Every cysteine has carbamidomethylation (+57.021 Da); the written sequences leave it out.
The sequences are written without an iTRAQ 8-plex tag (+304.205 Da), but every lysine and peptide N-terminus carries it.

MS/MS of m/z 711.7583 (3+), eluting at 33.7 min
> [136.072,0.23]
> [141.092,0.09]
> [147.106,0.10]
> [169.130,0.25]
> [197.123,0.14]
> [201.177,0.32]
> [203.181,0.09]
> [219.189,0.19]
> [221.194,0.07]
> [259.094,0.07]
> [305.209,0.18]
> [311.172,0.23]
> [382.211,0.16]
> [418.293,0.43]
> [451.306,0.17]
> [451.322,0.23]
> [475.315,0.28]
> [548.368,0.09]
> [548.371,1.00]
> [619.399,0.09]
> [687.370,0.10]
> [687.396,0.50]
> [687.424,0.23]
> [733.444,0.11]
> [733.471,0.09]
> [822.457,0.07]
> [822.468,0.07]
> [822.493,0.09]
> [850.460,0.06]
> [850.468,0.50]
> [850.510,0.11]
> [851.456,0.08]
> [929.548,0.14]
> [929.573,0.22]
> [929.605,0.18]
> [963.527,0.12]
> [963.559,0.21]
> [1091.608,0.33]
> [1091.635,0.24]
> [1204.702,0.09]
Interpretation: LGPN[Deamidated]YLQIPVNAPK
Conf.: 70%
Also possible: LGPN[Deamidated]YLQLPVNAPK (prob. 30%)
The sequence fits with Ile and with Leu.
Peaks accounted for for the first candidate:
> [136.072,0.23] none
> [141.092,0.09] none
> [147.106,0.10] none
> [169.130,0.25] none
> [197.123,0.14] none
> [201.177,0.32] none
> [203.181,0.09] none
> [219.189,0.19] none
> [221.194,0.07] none
> [259.094,0.07] none
> [305.209,0.18] none
> [311.172,0.23] internal PVN
> [382.211,0.16] internal PVNA
> [418.293,0.43] b1
> [451.306,0.17] none
> [451.322,0.23] y1
> [475.315,0.28] b2
> [548.368,0.09] none
> [548.371,1.00] y2
> [619.399,0.09] y3
> [687.370,0.10] none
> [687.396,0.50] b4
> [687.424,0.23] none
> [733.444,0.11] y4
> [733.471,0.09] none
> [822.457,0.07] none
> [822.468,0.07] a5
> [822.493,0.09] none
> [850.460,0.06] b5
> [850.468,0.50] none
> [850.510,0.11] none
> [851.456,0.08] none
> [929.548,0.14] none
> [929.573,0.22] y6
> [929.605,0.18] none
> [963.527,0.12] none
> [963.559,0.21] b6
> [1091.608,0.33] b7
> [1091.635,0.24] none
> [1204.702,0.09] b8

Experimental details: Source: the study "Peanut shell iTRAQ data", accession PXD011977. The biological material was derived from Arachis hypogaea. Conditions of this sample: run type: fraction series; material: shell; extract: high-pH reversed-phase peptide fraction; itraq channels: mixed treatment conditions. The sample was digested using trypsin. Instrument of acquisition: TripleTOF 5600.